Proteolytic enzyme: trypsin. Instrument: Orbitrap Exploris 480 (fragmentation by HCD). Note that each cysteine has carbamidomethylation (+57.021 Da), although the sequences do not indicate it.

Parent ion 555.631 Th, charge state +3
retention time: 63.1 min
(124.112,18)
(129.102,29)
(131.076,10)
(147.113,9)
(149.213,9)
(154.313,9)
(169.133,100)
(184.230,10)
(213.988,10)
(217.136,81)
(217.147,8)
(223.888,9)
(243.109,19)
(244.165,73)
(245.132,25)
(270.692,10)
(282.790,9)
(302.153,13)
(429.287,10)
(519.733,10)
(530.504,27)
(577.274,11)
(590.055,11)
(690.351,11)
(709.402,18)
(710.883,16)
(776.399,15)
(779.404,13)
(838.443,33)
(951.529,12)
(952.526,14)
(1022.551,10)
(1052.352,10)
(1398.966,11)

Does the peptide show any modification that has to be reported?
No modification to report.

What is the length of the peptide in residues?
15 residues long.

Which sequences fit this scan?
LMGVNQAIEHNTLPK, almost certain

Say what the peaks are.
y1-H2O 129.102
y1 147.113
a2 217.136
NQ internal 243.109
y2 244.165
b2 245.132
b3 302.153
y6 709.402
y13²⁺ 710.883
y14²⁺ 776.399
y7 838.443
y8 951.529
y8 iso1 952.526
y9 1022.551